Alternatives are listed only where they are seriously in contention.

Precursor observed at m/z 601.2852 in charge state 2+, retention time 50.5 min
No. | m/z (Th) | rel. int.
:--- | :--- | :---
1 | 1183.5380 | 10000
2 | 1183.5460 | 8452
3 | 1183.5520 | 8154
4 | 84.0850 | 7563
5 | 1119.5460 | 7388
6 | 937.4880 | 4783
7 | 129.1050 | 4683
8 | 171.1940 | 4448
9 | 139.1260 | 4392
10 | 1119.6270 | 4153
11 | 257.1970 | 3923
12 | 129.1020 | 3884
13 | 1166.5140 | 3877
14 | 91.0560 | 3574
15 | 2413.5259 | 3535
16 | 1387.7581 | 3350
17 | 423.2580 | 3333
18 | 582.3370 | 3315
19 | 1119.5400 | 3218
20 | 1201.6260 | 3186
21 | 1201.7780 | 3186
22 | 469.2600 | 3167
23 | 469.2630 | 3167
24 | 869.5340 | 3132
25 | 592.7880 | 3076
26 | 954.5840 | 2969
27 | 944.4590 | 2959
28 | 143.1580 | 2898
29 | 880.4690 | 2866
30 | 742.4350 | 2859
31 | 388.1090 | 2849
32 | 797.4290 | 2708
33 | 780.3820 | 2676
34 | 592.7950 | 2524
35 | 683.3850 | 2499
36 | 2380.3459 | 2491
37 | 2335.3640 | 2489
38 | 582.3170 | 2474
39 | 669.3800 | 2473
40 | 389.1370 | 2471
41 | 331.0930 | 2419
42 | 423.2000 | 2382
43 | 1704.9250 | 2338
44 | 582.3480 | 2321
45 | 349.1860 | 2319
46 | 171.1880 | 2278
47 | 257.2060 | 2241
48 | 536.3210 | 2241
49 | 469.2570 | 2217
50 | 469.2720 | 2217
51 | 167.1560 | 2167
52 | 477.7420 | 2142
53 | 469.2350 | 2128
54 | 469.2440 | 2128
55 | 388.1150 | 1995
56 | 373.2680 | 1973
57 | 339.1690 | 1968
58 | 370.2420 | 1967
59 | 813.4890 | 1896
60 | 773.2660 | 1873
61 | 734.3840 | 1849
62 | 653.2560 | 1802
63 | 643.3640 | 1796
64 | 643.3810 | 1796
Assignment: QEM(ox)NTLFRF - 90%
Mods: oxidation on M3 | Formula: C53H80N14O16S | Error: -3.2 ppm | Share of listed intensity explained: 9% | Cleavages seen: 5 of 8 | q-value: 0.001 | Neutral mass: 1200.556 Da | Order taken from the database: Q1-E2, F7-F9
What each peak is: 388.1150 is b3-NH3, 469.2570 is y3, 582.3370 is y4, 683.3850 is y5, 797.4290 is y6, 880.4690 is y7-CH4SO, 944.4590 is y7

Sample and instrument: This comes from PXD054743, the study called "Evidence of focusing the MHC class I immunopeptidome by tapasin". Sample origin: Homo sapiens. The study asks whether the peptide-editing chaperone tapasin focuses the MHC class I peptide repertoire toward high-affinity ligands. MHC class I peptides were eluted from 721.220 cells engineered to express tapasin and one of three closely related allomorphs: HLA-B*44:02 (tapasin dependent), HLA-B*44:05 (tapasin independent) or HLA-B*44:05 W147A (tapasin dependent). The peptides of each line were fractionated into pools and analysed by mass spectrometry. Sample conditions: strain: LCL 721.220; material: B-lymphoblast cell line; genotype: HLA-B*44:02 with tapasin; extract: MHC class I immunoaffinity purified peptides, acid eluted; fraction: 2. The peptides were not produced by a protease digestion step. Instrument used: TripleTOF 5600.